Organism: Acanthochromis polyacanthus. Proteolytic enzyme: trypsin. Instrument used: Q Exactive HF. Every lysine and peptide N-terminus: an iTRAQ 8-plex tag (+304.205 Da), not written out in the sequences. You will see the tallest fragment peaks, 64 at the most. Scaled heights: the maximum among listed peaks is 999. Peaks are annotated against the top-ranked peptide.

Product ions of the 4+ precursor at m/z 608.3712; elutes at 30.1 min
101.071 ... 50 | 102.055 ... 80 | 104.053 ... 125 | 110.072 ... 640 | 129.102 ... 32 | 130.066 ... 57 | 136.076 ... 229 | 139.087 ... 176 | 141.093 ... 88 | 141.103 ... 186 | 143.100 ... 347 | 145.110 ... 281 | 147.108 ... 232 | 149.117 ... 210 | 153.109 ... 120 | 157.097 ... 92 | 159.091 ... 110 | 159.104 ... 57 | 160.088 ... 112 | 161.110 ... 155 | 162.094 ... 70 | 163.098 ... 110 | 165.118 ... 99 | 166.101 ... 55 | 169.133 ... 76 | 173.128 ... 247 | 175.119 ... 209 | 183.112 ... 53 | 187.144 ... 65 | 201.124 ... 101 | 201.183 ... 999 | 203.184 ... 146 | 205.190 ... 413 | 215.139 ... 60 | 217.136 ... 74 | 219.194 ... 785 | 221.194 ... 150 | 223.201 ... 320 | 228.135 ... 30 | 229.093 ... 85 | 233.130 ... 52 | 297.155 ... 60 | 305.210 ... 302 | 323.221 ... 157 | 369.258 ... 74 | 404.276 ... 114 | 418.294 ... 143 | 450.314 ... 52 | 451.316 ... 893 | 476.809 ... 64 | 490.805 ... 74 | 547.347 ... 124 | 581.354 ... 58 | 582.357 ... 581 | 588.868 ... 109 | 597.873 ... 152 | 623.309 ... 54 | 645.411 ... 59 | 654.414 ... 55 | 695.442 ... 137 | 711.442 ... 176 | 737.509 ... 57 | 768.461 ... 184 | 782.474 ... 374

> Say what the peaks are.
104.05 (immonium M); 159.09 (immonium W); 305.21 (whole tag); 369.26 (b1^2+); 451.32 (y1); 490.81 (b3^2+); 547.35 (b4^2+); 582.36 (y2); 588.87 (b5-H2O^2+); 597.87 (b5^2+); 645.41 (b6-H2O^2+); 654.41 (b6^2+); 695.44 (y3); 711.44 (b7^2+); 737.51 (b1); 768.46 (b8^2+); 782.47 (y4)

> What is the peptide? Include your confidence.
KGWLTINNISIMK, probability 99%

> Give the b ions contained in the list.
b1, b3, b4, b5, b6, b7 and b8.